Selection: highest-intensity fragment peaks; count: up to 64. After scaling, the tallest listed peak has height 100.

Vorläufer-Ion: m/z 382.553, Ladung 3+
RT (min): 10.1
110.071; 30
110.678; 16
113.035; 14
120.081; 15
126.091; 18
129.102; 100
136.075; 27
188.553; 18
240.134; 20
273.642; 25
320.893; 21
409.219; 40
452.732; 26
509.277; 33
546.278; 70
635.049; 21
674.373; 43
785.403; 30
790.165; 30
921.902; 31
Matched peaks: 409.219: y3 | 546.278: y4 | 273.642: y4^2+ | 674.373: y5 | 452.732: y7^2+ | 509.277: y8^2+ | 785.403: y6-H2O | 110.071: imm. H | 120.081: imm. F
Best match: KLTEKHRSF (prob. 99%)
PTMs: none | Calculated monoisotopic mass: 1144.6353 Da | Intensity explained: 50% | Cleavages seen: 5 of 8 | From protein: Endoplasmic reticulum-Golgi intermediate compartment protein 3 (ERGIC3, Q9Y282) | Location: 333-341 | Organism: Homo sapiens | Measured neutral mass: 1144.637 Da | Order not fixed by the main ion series: T3-E4, R7-F9

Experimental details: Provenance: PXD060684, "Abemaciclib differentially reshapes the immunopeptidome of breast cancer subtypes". The sample was prepared from Homo sapiens. The sample: strain: CAMA-1; material: cell line; health: breast adenocarcinoma (HR+); treatment: abemaciclib. These are peptides measured without any protease digest. The peptides were measured on LTQ FT.